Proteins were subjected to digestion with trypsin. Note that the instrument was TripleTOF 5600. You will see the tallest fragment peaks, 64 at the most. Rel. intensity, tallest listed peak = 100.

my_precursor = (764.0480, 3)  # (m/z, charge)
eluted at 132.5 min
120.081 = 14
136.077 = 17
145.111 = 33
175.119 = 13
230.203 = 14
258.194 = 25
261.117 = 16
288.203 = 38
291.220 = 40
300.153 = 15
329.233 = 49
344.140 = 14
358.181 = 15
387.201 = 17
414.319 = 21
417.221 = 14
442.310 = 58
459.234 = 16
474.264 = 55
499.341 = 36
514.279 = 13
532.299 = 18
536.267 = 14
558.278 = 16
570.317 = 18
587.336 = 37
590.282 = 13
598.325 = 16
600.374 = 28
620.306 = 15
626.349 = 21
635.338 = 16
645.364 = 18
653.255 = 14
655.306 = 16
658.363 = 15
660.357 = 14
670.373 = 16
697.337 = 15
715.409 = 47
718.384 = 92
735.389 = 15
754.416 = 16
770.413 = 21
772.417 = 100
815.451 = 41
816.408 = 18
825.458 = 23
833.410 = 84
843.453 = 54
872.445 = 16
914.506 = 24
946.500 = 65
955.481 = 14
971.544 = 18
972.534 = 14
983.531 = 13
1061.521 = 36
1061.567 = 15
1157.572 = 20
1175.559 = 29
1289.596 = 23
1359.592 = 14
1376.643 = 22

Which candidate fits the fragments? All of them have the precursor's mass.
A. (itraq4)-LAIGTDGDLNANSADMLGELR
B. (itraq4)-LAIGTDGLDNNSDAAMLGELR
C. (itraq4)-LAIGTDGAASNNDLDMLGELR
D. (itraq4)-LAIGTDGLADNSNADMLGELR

Choice C ((itraq4)-LAIGTDGAASNNDLDMLGELR). How many b and y ions does each candidate match? 12 for A, 11 for B, 19 for C and 12 for D.

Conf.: 0.99
Peak labels: 175.119 y1, 230.203 a1, 258.194 b1, 288.203 y2, 300.153 internal LGE, 329.233 b2, 414.319 a3, 442.310 b3, 474.264 y4, 499.341 b4, 570.317 y5-NH3, 587.336 y5, 600.374 b5, 715.409 b6, 718.384 y6, 754.416 b7-H2O, 772.417 b7, 816.408 y7-NH3, 825.458 b8-H2O, 833.410 y7, 843.453 b8, 914.506 b9, 946.500 y8, 983.531 b10-H2O, 1061.521 y9, 1157.572 y10-H2O, 1175.559 y10, 1289.596 y11, 1359.592 y12-NH3, 1376.643 y12